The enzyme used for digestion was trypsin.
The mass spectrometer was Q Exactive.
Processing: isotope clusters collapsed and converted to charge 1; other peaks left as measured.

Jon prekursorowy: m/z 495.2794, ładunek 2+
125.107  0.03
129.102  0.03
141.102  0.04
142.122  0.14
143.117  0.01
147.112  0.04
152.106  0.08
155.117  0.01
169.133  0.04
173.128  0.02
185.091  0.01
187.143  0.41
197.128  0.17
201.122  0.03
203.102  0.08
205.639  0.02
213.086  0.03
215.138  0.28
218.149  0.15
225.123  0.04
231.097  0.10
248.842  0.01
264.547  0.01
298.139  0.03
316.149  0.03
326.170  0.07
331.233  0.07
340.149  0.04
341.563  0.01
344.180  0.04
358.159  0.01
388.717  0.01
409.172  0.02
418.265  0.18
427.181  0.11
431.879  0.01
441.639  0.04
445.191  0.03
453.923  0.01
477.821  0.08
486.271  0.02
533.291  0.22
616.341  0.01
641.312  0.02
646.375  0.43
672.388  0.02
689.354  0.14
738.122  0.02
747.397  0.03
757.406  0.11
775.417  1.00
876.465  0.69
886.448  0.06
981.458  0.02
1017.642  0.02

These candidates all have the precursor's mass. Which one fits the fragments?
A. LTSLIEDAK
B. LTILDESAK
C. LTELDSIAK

Best fit: C

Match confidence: 0.99
Annotated peaks:
129.102 y1-H2O
147.112 y1
187.143 a2
197.128 b2-H2O
201.122 y2-NH3
203.102 internal TE-CO
213.086 internal TE-H2O
215.138 b2
218.149 y2
231.097 internal TE
298.139 internal LDS-H2O
316.149 internal LDS
326.170 b3-H2O
331.233 y3
340.149 internal ELD-H2O
344.180 b3
358.159 internal ELD
418.265 y4
445.191 internal ELDS
486.271 prec-H2O++
533.291 y5
641.312 b6-H2O
646.375 y6
757.406 y7-H2O
775.417 y7
876.465 y8